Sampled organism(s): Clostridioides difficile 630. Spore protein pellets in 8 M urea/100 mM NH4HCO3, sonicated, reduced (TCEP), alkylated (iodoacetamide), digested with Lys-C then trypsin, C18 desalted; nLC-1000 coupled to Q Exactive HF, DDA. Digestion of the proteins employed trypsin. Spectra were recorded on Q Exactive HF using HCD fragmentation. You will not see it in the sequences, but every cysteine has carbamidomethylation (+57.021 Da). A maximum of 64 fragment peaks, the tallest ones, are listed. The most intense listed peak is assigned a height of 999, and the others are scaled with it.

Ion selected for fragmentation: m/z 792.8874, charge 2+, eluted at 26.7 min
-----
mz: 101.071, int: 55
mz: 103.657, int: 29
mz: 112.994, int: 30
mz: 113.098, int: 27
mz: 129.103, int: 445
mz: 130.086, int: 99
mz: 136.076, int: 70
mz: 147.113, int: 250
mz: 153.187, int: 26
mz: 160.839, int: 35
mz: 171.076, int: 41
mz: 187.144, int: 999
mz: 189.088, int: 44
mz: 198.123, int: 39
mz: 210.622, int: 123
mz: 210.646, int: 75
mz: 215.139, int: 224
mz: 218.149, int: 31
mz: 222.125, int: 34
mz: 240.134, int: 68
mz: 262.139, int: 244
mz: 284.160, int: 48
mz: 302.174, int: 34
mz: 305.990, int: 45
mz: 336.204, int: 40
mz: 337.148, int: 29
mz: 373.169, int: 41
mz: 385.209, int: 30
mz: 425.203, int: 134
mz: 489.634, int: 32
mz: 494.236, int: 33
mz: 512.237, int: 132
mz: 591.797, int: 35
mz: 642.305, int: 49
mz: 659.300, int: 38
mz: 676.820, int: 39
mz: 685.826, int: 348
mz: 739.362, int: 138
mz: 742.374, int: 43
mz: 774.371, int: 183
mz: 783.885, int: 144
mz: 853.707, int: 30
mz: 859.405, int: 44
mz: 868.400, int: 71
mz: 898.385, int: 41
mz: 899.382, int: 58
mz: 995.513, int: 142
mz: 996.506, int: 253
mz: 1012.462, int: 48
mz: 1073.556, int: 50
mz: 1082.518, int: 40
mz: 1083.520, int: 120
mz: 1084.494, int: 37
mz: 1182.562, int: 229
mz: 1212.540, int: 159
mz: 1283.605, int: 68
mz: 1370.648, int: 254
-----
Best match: TLSTGEKENLSYDK (weak, 50%); else TISTGEKENLSYDK (weak, 50%)
Mass alone cannot separate the I and L versions.
Observed mass: 1583.760 Da
Labelled peaks (best match): [(187.144, "a2"), (129.103, "y1-H2O"), (685.826, "y12^2"), (1370.648, "y12"), (996.506, "y8"), (147.113, "y1"), (262.139, "y2"), (1182.562, "y10"), (215.139, "b2"), (783.885, "precursor-H2O^2"), (739.362, "y6"), (425.203, "y3"), (512.237, "y4"), (130.086, "y1-NH3"), (868.400, "y7"), (136.076, "imm. Y"), (1283.605, "y11"), (1073.556, "b10"), (642.305, "y11^2"), (284.160, "b3-H2O"), (189.088, "internal ST"), (742.374, "y13^2"), (171.076, "internal ST-H2O"), (676.820, "y12-H2O^2"), (591.797, "y10^2"), (302.174, "b3"), (385.209, "b4-H2O")]